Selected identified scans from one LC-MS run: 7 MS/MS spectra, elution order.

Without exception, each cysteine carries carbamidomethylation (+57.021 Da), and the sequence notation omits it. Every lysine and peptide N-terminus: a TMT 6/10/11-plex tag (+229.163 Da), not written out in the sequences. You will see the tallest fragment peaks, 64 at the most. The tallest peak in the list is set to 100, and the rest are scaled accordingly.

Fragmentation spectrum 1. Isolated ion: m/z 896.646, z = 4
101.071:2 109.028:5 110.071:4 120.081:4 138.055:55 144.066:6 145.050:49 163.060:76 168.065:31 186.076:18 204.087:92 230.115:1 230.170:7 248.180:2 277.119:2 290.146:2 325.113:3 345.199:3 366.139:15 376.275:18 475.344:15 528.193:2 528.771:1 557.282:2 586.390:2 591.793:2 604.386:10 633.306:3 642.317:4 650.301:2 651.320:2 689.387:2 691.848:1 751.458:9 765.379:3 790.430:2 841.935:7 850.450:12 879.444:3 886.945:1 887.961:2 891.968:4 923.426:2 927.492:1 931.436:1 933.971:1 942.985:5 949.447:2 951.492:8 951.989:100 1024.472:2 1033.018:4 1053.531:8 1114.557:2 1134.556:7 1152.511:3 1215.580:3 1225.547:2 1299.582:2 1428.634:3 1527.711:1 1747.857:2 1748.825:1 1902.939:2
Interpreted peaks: 376.28 is y1+ +K, 475.34 is y2+ +V, 604.39 is y3+ +E, 751.46 is y4+ +F, 345.20 is b1+ +D, 633.31 is b4+ +SNS, 949.45 is b7+ +STQ, 1225.55 is b9+ +FE, 931.44 is b7-H2O+, 138.06 is HexNAc fragment oxonium, 144.07 is HexNAc fragment oxonium, 168.07 is HexNAc-2H2O oxonium, 186.08 is HexNAc-H2O oxonium, 204.09 is HexNAc oxonium, 366.14 is HexHexNAc oxonium, 528.19 is Hex2HexNAc oxonium, 850.45 is Y0++, 951.99 is Y1++, 1053.53 is Y2++, 1134.56 is Y3++, 1215.58 is Y4++, 230.12 is internal TQ, 277.12 is internal FE, 101.07 is Q immonium, 120.08 is F immonium, 230.17 is tag ion
Sequence: DSNSSTQFEVK carrying about 1882 Da of N-glycan of unsettled composition, taking the precursor as the M+2 isotope peak (0.90)

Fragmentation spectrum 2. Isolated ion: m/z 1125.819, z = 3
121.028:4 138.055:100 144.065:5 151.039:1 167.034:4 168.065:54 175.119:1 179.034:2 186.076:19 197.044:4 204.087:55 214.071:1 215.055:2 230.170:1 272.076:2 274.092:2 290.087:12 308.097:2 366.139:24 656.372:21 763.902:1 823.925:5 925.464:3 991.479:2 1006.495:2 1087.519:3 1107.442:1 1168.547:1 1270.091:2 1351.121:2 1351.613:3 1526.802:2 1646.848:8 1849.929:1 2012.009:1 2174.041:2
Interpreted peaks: 175.12 is y1+ +R, 656.37 is y6+, 138.06 is HexNAc fragment oxonium, 144.07 is HexNAc fragment oxonium, 168.07 is HexNAc-2H2O oxonium, 186.08 is HexNAc-H2O oxonium, 204.09 is HexNAc oxonium, 290.09 is NeuGc-H2O oxonium, 308.10 is NeuGc oxonium, 366.14 is HexHexNAc oxonium, 823.93 is Y1++, 925.46 is Y2++, 1006.50 is Y3++, 1087.52 is Y4++, 1168.55 is Y5++, 1646.85 is Y1+, 1849.93 is Y2+, 2012.01 is Y3+, 2174.04 is Y4+, 230.17 is tag ion
Sequence: EN[Glycan:HexNAc4Hex5NeuGc1]ISDPTSPVR selected as M+2 (0.90)
Modifications: an N-glycan of composition HexNAc4Hex5NeuGc1 on N2
Molecular formula: C131[13C]4H222N21[15N]O76
Calculated monoisotopic mass: 3372.4288 Da
Protein's organism: Canis lupus
Residues whose order the peaks leave open: E1-D5, P6-V10

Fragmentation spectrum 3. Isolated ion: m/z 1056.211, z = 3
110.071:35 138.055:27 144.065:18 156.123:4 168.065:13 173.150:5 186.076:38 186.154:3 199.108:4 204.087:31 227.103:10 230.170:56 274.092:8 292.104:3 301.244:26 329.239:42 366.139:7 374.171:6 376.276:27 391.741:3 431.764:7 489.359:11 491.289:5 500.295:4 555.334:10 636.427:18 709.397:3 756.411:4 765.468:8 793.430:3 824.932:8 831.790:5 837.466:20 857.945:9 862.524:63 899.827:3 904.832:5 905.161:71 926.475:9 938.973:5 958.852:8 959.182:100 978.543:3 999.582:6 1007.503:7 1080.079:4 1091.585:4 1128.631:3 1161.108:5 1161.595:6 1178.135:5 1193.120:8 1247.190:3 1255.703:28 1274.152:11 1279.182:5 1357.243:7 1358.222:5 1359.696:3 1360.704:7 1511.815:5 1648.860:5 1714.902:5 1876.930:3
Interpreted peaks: 376.28 is y1+ +K, 489.36 is y2+ +L, 636.43 is y3+ +F, 765.47 is y4+ +E, 862.52 is y5+ +P, 431.76 is y5++, 999.58 is y6+ +H, 500.30 is y6++, 1128.63 is y7+ +E, 978.54 is y15++, 1091.59 is y17++ +PE, 329.24 is b1+ +V, 555.33 is b3+ +PE, 391.74 is b5++ +AR, 1511.82 is b12+, 756.41 is b12++, 1648.86 is b13+ +H, 824.93 is b13++, 491.29 is y6-H2O++, 301.24 is a1+, 138.06 is HexNAc fragment oxonium, 144.07 is HexNAc fragment oxonium, 168.07 is HexNAc-2H2O oxonium, 186.08 is HexNAc-H2O oxonium, 204.09 is HexNAc oxonium, 274.09 is NeuAc-H2O oxonium, 292.10 is NeuAc oxonium, 366.14 is HexHexNAc oxonium, 837.47 is Y0+++, 905.16 is Y1+++, 1255.70 is Y0++, 1357.24 is Y1++, 199.11 is internal PE-CO, 227.10 is internal PE, 374.17 is internal PEF, 110.07 is H immonium, 230.17 is tag ion
Sequence: VPEARPSSMVVEHPEFLK with O-linked sugar of composition HexNAc1Hex1NeuAc1 (+656.228 Da) (unlocalised) (0.90)

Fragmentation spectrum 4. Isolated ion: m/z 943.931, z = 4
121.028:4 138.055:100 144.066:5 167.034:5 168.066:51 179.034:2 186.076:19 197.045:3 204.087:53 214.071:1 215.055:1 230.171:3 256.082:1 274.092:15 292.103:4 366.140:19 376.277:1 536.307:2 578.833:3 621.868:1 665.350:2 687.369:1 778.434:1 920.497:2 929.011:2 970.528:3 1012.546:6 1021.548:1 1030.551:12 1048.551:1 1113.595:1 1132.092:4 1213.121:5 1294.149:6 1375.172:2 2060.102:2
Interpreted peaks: 376.28 is y1+ +K, 536.31 is y2+ +C, 665.35 is y3+ +E, 778.43 is y4+ +I, 1012.55 is y6+ +PH, 1113.60 is y7+ +T, 138.06 is HexNAc fragment oxonium, 144.07 is HexNAc fragment oxonium, 168.07 is HexNAc-2H2O oxonium, 186.08 is HexNAc-H2O oxonium, 204.09 is HexNAc oxonium, 274.09 is NeuAc-H2O oxonium, 292.10 is NeuAc oxonium, 366.14 is HexHexNAc oxonium, 687.37 is Y1+++, 929.01 is Y0++, 1030.55 is Y1++, 1132.09 is Y2++, 1213.12 is Y3++, 1294.15 is Y4++, 1375.17 is Y5++, 2060.10 is Y1+, 230.17 is tag ion
Sequence: N[Glycan:HexNAc4Hex5NeuAc1]LTWTPHIECK selected as M+2 (0.90)
Modifications: an N-glycan of composition HexNAc4Hex5NeuAc1 on N1
Molecular formula: C151[13C]8H254N24[15N]2O75S
Calculated monoisotopic mass: 3769.6791 Da
Residues whose order the peaks leave open: N1-W4, P6-H7

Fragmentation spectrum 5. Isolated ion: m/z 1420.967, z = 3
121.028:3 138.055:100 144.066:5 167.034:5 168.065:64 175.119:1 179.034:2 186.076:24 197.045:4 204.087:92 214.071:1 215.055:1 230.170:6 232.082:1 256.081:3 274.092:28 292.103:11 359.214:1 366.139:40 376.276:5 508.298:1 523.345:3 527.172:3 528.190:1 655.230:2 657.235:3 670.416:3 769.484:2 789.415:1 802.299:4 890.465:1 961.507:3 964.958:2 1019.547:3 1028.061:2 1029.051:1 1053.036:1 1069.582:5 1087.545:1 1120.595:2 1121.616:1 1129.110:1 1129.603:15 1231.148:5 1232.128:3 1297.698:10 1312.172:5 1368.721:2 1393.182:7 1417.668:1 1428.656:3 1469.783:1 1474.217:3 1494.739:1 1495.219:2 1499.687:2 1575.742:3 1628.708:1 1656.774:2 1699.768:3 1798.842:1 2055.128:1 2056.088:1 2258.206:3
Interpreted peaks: 376.28 is y1+ +K, 523.35 is y2+ +F, 670.42 is y3+ +F, 769.48 is y4+ +V, 1297.70 is y10+, 1368.72 is y11+ +A, 1469.78 is y12+ +T, 359.21 is b1+ +E, 138.06 is HexNAc fragment oxonium, 144.07 is HexNAc fragment oxonium, 168.07 is HexNAc-2H2O oxonium, 186.08 is HexNAc-H2O oxonium, 204.09 is HexNAc oxonium, 274.09 is NeuAc-H2O oxonium, 292.10 is NeuAc oxonium, 366.14 is HexHexNAc oxonium, 528.19 is Hex2HexNAc oxonium, 657.24 is HexHexNAcNeuAc oxonium, 1028.06 is Y0++, 1129.60 is Y1++, 1231.15 is Y2++, 1312.17 is Y3++, 1393.18 is Y4++, 1474.22 is Y5++, 2055.13 is Y0+, 2258.21 is Y1+, 230.17 is tag ion
Sequence: EN[Glycan:HexNAc4Hex5NeuAc2]LTAPGSASEVFFK selected as M+1 (0.90)
Modifications: an N-glycan of composition HexNAc4Hex5NeuAc2 on N2
Molecular formula: C172[13C]8H285N25[15N]2O89
Calculated monoisotopic mass: 4258.8814 Da
Residues whose order the peaks leave open: N2-L3, P6-E11

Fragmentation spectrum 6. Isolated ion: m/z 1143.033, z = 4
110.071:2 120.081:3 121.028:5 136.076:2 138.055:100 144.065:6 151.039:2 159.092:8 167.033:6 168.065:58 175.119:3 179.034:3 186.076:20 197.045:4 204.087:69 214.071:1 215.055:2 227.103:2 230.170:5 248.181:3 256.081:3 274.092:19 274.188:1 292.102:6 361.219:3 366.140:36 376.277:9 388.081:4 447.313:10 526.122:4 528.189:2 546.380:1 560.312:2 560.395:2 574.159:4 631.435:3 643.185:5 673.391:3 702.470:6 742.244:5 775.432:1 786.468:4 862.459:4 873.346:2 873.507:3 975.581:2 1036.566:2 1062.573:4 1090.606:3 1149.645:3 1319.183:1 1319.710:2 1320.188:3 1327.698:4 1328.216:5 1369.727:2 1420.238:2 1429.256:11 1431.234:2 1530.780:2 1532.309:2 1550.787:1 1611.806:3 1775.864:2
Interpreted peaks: 175.12 is y1+ +R, 274.19 is y2+ +V, 361.22 is y3+ +S, 775.43 is y7+, 862.46 is y8+ +S, 1062.57 is y10+ +TV, 560.31 is b3+ +GCL, 673.39 is b4+ +I, 786.47 is b5+ +L, 873.51 is b6+ +S, 1036.57 is b7+ +Y, 1149.65 is b8+ +L, 138.06 is HexNAc fragment oxonium, 144.07 is HexNAc fragment oxonium, 168.07 is HexNAc-2H2O oxonium, 186.08 is HexNAc-H2O oxonium, 204.09 is HexNAc oxonium, 274.09 is NeuAc-H2O oxonium, 292.10 is NeuAc oxonium, 366.14 is HexHexNAc oxonium, 528.19 is Hex2HexNAc oxonium, 1327.70 is Y0++, 1429.26 is Y1++, 1530.78 is Y2++, 1611.81 is Y3++, 136.08 is Y immonium, 230.17 is tag ion
Sequence: GCLILSYLN[Glycan:HexNAc4Hex5NeuAc1]ETVTVSATLESVR selected as M+1 (0.90)
Modifications: an N-glycan of composition HexNAc4Hex5NeuAc1 on N9
Molecular formula: C186[13C]4H316N33[15N]O91S
Calculated monoisotopic mass: 4567.0970 Da
Protein's organism: Canis lupus
Residues whose order the peaks leave open: G1-L3, N9-V12, T13-V14, A16-E19

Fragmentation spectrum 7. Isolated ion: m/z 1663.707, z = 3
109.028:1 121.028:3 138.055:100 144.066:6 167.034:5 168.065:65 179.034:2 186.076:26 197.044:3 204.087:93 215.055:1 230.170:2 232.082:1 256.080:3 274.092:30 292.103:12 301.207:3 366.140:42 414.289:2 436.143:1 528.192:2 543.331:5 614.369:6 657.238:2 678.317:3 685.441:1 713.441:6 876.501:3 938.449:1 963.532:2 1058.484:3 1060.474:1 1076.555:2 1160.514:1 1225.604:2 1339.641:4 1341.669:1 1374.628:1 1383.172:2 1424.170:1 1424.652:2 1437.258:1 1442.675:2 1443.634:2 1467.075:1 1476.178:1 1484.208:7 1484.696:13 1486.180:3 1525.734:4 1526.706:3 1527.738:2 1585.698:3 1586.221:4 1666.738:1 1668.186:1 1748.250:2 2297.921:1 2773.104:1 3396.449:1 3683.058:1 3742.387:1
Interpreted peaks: 301.21 is b1+ +A, 414.29 is b2+ +L, 543.33 is b3+ +E, 614.37 is b4+ +A, 713.44 is b5+ +V, 876.50 is b6+ +Y, 963.53 is b7+ +S, 1225.60 is b9+ +MM, 1339.64 is b10+ +N, 1525.73 is b11+ +W, 938.45 is y8-H2O+, 1076.56 is b8-H2O+, 685.44 is a5+, 138.06 is HexNAc fragment oxonium, 144.07 is HexNAc fragment oxonium, 168.07 is HexNAc-2H2O oxonium, 186.08 is HexNAc-H2O oxonium, 204.09 is HexNAc oxonium, 366.14 is HexHexNAc oxonium, 528.19 is Hex2HexNAc oxonium, 1484.21 is Y1++, 1666.74 is Y3++, 230.17 is tag ion
Sequence: ALEAVYSMMNWPGETPPADWNR carrying about 2223 Da of N-glycan of unsettled composition, taking the precursor as the M+2 isotope peak (0.90)

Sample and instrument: Organism: Canis lupus. Serum proteins reduced, alkylated, acetone precipitated, trypsin digested, TMT six-plex labeled, combined with internal standard pool; nanoLC C18 120 min gradient, Q Exactive Plus DDA Top8. Conditions of this sample: material: serum. The proteins were cleaved with trypsin.